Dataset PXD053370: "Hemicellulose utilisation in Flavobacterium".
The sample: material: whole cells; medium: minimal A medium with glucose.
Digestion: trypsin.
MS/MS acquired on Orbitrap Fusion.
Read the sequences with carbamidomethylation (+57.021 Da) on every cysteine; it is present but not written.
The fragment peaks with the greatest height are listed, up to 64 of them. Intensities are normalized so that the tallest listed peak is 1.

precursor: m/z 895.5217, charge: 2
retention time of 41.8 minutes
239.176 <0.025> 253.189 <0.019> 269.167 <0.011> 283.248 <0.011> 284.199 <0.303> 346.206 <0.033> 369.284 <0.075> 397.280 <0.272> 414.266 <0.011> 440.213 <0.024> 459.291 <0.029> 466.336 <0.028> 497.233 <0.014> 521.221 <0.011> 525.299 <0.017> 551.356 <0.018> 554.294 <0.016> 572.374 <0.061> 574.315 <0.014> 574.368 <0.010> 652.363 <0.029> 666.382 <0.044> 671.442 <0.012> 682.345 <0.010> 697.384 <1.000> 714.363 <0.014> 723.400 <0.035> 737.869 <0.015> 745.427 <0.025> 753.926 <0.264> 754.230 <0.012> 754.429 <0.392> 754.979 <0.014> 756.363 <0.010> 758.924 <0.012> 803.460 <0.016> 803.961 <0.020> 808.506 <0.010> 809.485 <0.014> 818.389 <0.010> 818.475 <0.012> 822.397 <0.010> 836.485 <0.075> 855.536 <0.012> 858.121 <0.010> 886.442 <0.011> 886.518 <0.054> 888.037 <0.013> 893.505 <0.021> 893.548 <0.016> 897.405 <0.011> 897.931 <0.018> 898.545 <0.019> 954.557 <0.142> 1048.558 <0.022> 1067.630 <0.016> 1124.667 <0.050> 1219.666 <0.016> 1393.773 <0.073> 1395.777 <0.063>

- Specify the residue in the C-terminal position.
  K, that is, lysine.

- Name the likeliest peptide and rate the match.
  IAVLPGDGIGPEVILQAK, very high

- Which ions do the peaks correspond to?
  284.199 [b3], 346.206 [y3], 369.284 [a4], 397.280 [b4], 440.213 [int. PGDGI], 459.291 [y4], 497.233 [int. PGDGIG], 551.356 [b6], 572.374 [y5], 666.382 [b7], 671.442 [y6], 697.384 [y14^2], 723.400 [b8], 753.926 [y15^2], 754.429 [y15^2+i], 803.460 [y16^2], 803.961 [y16^2+i], 818.475 [b9-H2O], 836.485 [b9], 886.518 [precursor-H2O^2], 893.505 [b10], 954.557 [y9], 1067.630 [y10], 1124.667 [y11], 1393.773 [y14]

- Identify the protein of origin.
  3-isopropylmalate dehydrogenase (leuB_2, A0AAC9GJN9, Flavobacterium anhuiense), residues 5 to 22 (other genes whose proteins hold it: 1).

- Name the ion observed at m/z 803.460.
  The peak at m/z 803.460 is the ion y16^2, which here means the last 16 residues (VLPGDGIGPEVILQAK), charge 2+.